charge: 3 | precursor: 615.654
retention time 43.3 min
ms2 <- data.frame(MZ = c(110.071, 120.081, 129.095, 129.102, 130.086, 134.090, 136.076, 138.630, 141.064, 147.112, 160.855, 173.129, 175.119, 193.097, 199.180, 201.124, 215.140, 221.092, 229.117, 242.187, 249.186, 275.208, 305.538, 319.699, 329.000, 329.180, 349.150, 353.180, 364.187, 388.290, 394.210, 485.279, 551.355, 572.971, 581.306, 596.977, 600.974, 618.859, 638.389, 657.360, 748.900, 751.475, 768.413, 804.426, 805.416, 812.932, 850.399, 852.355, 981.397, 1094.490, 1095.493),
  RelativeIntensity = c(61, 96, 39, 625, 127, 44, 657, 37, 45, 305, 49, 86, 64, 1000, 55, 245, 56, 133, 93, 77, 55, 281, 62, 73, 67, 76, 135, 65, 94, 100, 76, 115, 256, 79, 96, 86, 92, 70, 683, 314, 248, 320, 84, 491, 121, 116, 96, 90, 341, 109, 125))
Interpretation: GYQMEKDELLSYIKK
Probability: 99%
Calculated mass: 1843.9390 Da; Explained intensity: 76%; Bond coverage: 11 of 14; Protein: CCA tRNA nucleotidyltransferase 1, mitochondrial (TRNT1, Q96Q11); Protein's organism: Homo sapiens; Precursor neutral mass: 1843.940 Da
Peak identities: {"y1": 147.112, "y2": 275.208, "y3": 388.290, "y4": 551.355, "y5": 638.389, "y5(2+)": 319.699, "y6": 751.475, "y10(2+)": 618.859, "y12(2+)": 748.900, "y13(2+)": 812.932, "b2": 221.092, "b3": 349.150, "b7": 852.355, "b8": 981.397, "b9": 1094.490, "y1-18": 129.102, "y1-17": 130.086, "y13-17(2+)": 804.426, "a2": 193.097, "int(LS-28)": 173.129, "int(LS)": 201.124, "int(IK)": 242.187, "int(LSY)": 364.187, "immonium Y": 136.076, "b9 M+1": 1095.493}

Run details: Source species: Homo sapiens. Method used for fragmentation: HCD.